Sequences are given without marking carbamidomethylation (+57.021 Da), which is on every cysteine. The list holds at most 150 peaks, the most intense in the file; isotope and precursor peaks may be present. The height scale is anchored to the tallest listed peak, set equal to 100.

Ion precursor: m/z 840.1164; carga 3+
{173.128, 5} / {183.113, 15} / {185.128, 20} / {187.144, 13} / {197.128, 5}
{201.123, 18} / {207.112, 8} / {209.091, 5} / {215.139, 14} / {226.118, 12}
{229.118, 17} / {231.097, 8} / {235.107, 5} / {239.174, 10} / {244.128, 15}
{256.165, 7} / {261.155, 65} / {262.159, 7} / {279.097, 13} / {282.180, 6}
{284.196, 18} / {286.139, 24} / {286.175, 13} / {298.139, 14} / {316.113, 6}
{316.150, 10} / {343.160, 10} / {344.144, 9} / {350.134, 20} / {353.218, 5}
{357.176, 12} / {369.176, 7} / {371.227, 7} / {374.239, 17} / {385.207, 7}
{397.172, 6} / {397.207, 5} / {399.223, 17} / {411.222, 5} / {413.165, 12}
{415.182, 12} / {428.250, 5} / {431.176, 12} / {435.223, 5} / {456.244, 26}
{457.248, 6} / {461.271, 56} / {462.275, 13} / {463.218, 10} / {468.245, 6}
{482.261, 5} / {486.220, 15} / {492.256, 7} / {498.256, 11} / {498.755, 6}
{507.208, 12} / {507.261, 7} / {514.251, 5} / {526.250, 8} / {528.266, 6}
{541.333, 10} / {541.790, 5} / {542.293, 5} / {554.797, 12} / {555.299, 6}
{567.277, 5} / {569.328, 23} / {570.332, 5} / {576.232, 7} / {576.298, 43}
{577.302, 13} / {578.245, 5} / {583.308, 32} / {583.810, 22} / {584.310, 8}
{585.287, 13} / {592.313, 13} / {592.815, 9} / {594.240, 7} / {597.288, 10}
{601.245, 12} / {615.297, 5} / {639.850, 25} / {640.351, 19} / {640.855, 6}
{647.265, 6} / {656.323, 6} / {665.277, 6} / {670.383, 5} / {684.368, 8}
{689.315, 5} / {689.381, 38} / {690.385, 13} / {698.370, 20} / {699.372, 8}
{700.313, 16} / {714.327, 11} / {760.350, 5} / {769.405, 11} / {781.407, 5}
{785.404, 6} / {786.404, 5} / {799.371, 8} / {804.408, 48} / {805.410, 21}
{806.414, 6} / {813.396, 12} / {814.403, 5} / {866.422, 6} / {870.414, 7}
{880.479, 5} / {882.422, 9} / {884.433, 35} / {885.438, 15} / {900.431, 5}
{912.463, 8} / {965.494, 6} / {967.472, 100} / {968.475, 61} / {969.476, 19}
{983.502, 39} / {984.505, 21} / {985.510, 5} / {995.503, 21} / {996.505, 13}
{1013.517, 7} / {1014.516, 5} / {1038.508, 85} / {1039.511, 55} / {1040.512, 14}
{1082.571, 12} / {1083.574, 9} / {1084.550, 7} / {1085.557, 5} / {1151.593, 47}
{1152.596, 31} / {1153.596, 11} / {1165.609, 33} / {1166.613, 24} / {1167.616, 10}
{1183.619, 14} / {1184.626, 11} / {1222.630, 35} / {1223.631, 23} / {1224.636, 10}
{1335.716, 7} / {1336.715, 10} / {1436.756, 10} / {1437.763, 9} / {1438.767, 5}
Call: AVIDGLEADVVTLALAYDIDSINK
Estimated probability: 98%
PTMs: none | Molecular formula: C112H184N26O39 | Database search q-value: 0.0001 | From protein: Sulfate ABC transporter, periplasmic sulfate-binding protein (Cthe_2531, A3DIF4) | Location: 95-118 | Precursor neutral mass: 2517.327 Da | Stretches of unproven order: A1-I3, N23-K24
Assigned peaks:
- 261.155: y2
- 374.239: y3
- 461.271: y4
- 576.298: y5
- 689.381: y6
- 804.408: y7
- 967.472: y8
- 1038.508: y9
- 1151.593: y10
- 1222.630: y11
- 1335.716: y12
- 1436.756: y13
- 284.196: b3
- 399.223: b4
- 456.244: b5
- 569.328: b6
- 698.370: b7
- 769.405: b8
- 884.433: b9
- 983.502: b10
- 1082.571: b11
- 1183.619: b12
- 244.128: y2-17
- 866.422: b9-18
- 965.494: b10-18
- 1165.609: b12-18
- 371.227: a4
- 428.250: a5
- 541.333: a6
- 173.128: int VT-28
- 183.113: int VT-18
- 185.128: int LA
- 187.144: int TL-28
- 197.128: int TL-18
- 201.123: int VT
- 207.112: int AY-28
- 215.139: int TL
- 229.118: int ID
- 235.107: int AY
- 256.165: int ALA
- 279.097: int YD
- 286.139: int IDG
- 286.175: int TLA
- 298.139: int IDS-18
- 316.113: int EAD
- 316.150: int IDS
- 344.144: int DID
- 350.134: int AYD
- 385.207: int VIDG
- 415.182: int DGLE
- 431.176: int DIDS
- 463.218: int LAYD
- 507.208: int YDID
- 262.159: y2 13C
- 457.248: b5 13C
- 462.275: y4 13C
- 570.332: b6 13C
- 577.302: y5 13C
- 690.385: y6 13C
- 699.372: b7 13C
- 805.410: y7 13C
- 806.414: y7 13C2
- 885.438: b9 13C
- 968.475: y8 13C
- 969.476: y8 13C2
- 984.505: b10 13C
- 985.510: b10 13C2
- 1039.511: y9 13C
- 1040.512: y9 13C2
- 1083.574: b11 13C
- 1152.596: y10 13C
- 1153.596: y10 13C2
- 1166.613: b12-18 13C
- 1167.616: b12-18 13C2
- 1184.626: b12 13C
- 1223.631: y11 13C
- 1224.636: y11 13C2
- 1336.715: y12 13C
- 1437.763: y13 13C
- 1438.767: y13 13C2

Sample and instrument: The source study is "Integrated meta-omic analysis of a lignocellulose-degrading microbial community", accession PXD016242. Sample details: organism: SEM1b microbial consortium (Ruminiclostridium thermocellum, Coprothermobacter proteolyticus, Methanothermobacter thermautotrophicus and others); material: cells from culture; medium: spruce cellulose medium; time: 13 h. The peptides result from digestion with trypsin. Which instrument and fragmentation? Q Exactive and HCD.